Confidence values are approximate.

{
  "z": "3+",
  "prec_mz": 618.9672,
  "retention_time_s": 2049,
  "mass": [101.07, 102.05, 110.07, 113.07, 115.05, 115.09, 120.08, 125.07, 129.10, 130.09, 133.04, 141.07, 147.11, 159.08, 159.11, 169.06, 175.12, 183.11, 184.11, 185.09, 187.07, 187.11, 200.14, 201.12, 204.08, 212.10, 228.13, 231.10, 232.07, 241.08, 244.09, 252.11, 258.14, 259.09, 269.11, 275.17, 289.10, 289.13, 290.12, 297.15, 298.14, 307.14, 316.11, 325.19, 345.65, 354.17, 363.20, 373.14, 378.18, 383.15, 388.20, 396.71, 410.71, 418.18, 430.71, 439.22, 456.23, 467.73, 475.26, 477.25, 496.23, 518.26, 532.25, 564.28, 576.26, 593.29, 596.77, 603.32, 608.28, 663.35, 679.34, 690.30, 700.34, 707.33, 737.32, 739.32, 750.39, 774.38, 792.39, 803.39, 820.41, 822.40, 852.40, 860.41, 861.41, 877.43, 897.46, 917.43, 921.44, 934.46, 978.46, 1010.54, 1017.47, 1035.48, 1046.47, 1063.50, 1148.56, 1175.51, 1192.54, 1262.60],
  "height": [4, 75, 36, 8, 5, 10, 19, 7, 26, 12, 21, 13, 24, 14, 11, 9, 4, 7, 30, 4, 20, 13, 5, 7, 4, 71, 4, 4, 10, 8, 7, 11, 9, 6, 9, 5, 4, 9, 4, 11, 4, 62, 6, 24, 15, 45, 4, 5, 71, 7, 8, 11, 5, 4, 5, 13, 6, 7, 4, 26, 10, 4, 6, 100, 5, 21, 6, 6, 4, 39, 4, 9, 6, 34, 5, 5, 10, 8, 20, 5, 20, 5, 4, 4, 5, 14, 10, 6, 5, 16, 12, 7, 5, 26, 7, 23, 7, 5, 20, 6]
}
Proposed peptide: [Delta:H(2)C(2)]-ANLMHNLGGEEVSVAC[Carbamidomethyl]K [0.65]
Peak identities:
mz,ion
102.05,immonium E
110.07,immonium H
115.05,internal GG
129.10,y1-H2O
130.09,y1-NH3
133.04,immonium C(cam)
147.11,y1
159.08,internal GE-CO
159.11,internal VS-CO
169.06,internal GE-H2O
184.11,a2
187.07,internal GE
187.11,internal VS
200.14,internal NL-CO
204.08,internal AC[Carbamidomethyl]-CO
212.10,b2
228.13,internal NL
231.10,internal EE-CO
232.07,internal AC[Carbamidomethyl]
241.08,internal EE-H2O
244.09,internal GGE
252.11,internal HN
258.14,internal SVA
259.09,internal EE
269.11,internal MH
289.13,y2-H2O
290.12,y2-NH3
297.15,b5^2+
307.14,y2
316.11,internal GEE
325.19,b3
345.65,b6-NH3^2+
354.17,b6^2+
373.14,internal GGEE
378.18,y3
383.15,internal MHN
410.71,b7^2+
418.18,internal SVAC[Carbamidomethyl]
430.71,b8-NH3^2+
439.22,b8^2+
456.23,b4
467.73,b9^2+
477.25,y4
496.23,internal NLMH
532.25,b10^2+
564.28,y5
576.26,b5-NH3
593.29,b5
596.77,b11^2+
663.35,y6
679.34,a6
690.30,b6-NH3
700.34,y13^2+
707.33,b6
774.38,y7-H2O
792.39,y7
803.39,b7-NH3
820.41,b7
822.40,y15^2+
860.41,b8-NH3
861.41,b8-NH3 iso1
877.43,b8
917.43,b9-NH3
921.44,y8
934.46,b9
978.46,y9
1017.47,y10-H2O
1035.48,y10
1046.47,b10-NH3
1063.50,b10
1148.56,y11
1175.51,b11-NH3
1192.54,b11
1262.60,y12

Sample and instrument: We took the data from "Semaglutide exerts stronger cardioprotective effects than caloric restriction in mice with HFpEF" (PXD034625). Sampled organism(s): Mus musculus. Cleaved with trypsin. Fragmentation | HCD.